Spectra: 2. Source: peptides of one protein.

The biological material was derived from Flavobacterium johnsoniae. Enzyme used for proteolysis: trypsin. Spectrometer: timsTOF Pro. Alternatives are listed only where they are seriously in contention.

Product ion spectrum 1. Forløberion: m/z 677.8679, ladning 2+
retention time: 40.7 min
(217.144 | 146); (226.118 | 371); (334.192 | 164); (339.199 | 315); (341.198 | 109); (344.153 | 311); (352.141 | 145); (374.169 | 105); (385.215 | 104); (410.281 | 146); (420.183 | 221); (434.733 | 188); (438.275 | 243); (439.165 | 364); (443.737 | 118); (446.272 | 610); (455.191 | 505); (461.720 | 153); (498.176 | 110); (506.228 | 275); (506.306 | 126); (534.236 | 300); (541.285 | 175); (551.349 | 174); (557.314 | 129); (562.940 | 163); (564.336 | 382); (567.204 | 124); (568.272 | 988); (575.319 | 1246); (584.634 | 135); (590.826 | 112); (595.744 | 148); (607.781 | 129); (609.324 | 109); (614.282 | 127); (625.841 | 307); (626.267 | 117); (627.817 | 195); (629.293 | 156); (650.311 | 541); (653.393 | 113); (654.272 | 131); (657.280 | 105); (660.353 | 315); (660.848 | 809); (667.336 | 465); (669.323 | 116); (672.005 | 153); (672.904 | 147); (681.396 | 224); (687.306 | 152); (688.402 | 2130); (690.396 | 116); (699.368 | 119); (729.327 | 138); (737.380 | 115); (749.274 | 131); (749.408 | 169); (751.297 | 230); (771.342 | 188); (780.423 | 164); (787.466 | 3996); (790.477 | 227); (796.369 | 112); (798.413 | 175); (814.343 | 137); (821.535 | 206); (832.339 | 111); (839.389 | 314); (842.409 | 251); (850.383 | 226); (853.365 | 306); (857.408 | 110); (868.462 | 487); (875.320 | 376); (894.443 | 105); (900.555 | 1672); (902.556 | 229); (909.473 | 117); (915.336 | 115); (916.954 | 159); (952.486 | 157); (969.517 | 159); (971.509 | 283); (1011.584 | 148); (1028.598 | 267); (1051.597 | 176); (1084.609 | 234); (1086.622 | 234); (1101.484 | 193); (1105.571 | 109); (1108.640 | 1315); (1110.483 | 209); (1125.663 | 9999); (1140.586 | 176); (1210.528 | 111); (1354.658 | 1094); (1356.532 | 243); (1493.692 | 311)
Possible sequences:
1. DNPQIVLEIASR (prob. 99%)
Ion assignments:
m/z 226.118: internal PQ
m/z 446.272: y4
m/z 455.191: b4
m/z 557.314: y5-H2O
m/z 568.272: b5
m/z 575.319: y5
m/z 650.311: b6-NH3
m/z 667.336: b6
m/z 688.402: y6
m/z 780.423: b7
m/z 787.466: y7
m/z 900.555: y8
m/z 909.473: b8
m/z 1011.584: y9-NH3
m/z 1028.598: y9
m/z 1108.640: y10-NH3
m/z 1125.663: y10

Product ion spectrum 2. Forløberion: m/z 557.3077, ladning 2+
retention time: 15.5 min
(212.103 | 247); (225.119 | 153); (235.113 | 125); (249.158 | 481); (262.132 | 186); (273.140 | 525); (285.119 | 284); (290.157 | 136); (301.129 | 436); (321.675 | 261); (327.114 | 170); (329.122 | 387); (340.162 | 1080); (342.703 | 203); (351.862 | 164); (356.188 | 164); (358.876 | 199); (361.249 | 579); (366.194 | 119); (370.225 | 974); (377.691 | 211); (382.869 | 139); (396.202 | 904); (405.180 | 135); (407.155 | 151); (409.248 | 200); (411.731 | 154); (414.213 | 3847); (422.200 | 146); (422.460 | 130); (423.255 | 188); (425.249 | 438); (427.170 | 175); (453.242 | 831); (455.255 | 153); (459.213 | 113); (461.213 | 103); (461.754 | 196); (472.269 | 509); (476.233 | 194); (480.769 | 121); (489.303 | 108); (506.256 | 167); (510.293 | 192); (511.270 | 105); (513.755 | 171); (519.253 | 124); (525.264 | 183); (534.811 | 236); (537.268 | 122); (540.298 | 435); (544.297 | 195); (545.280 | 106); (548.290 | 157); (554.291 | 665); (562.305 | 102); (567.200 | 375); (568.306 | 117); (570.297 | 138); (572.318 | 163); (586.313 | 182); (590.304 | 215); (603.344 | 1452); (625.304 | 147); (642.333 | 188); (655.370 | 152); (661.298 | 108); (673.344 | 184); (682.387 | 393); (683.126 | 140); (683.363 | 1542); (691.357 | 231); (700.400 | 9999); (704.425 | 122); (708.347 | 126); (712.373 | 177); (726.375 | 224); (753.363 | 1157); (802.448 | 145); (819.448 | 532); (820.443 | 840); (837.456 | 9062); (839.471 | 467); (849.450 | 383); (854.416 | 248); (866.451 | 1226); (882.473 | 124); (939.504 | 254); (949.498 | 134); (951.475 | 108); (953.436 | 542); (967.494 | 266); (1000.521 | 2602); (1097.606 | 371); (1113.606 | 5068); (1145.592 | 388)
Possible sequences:
1. IYHPNQLTK (prob. 99%)
Ion assignments:
m/z 212.103: internal PN
m/z 249.158: a2
m/z 301.129: internal YH
m/z 340.162: internal PNQ
m/z 361.249: y3
m/z 396.202: b3-H2O
m/z 414.213: b3
m/z 453.242: internal PNQL
m/z 472.269: y4-NH3
m/z 489.303: y4
m/z 511.270: b4
m/z 554.291: internal PNQLT
m/z 586.313: y5-NH3
m/z 603.344: y5
m/z 625.304: b5
m/z 682.387: y6-H2O
m/z 683.363: y6-NH3
m/z 700.400: y6
m/z 753.363: b6
m/z 819.448: y7-H2O
m/z 820.443: y7-NH3
m/z 837.456: y7
m/z 866.451: b7
m/z 939.504: a8
m/z 949.498: b8-H2O
m/z 967.494: b8
m/z 1000.521: y8
m/z 1113.606: precursor

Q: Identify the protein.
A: 3-methyladenine DNA glycosylase AlkC (SAMN05444388_10487, A0A1M5M8S9).

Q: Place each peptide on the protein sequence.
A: DNPQIVLEIASR (209-220), IYHPNQLTK (318-326).

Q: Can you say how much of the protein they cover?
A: Out of 366 residues, 21; that is 6%.